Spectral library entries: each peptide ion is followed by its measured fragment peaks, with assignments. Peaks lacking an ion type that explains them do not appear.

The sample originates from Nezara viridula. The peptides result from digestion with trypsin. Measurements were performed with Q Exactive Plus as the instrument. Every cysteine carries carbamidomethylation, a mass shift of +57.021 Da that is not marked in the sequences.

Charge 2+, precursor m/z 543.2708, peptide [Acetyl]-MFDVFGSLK
86.097; 1866 [L/I immonium]
104.053; 1204 [M immonium]
120.081; 10000 [F immonium]
146.064; 1707 [a1]
263.102; 4084 [internal FD]
404.250; 1736 [y4]
551.316; 3965 [y5]
650.387; 5508 [y6]
765.410; 3899 [y7]
912.478; 1934 [y8]
How sure: 99%

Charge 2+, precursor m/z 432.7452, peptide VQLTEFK
72.081; 10000 [V immonium]
74.061; 357 [T immonium]
84.045; 637 [E-H2O immonium]
84.081; 2346 [K-NH3 immonium]
86.097; 5532 [L/I immonium]
101.071; 305 [Q immonium]
102.055; 635 [E immonium]
120.081; 1415 [F immonium]
129.102; 1997 [y1-H2O]
130.086; 880 [y1-NH3]
147.113; 1562 [y1]
211.107; 1078 [b2-NH3]
228.134; 2219 [b2]
294.180; 2281 [y2]
326.169; 518 [internal LTE-H2O]
344.182; 348 [internal LTE]
374.203; 875 [y6-H2O++]
405.211; 378 [y3-H2O]
524.271; 1031 [y4]
619.341; 329 [y5-H2O]
637.354; 2939 [y5]
748.385; 933 [y6-NH3]
765.411; 557 [y6]
How sure: 99%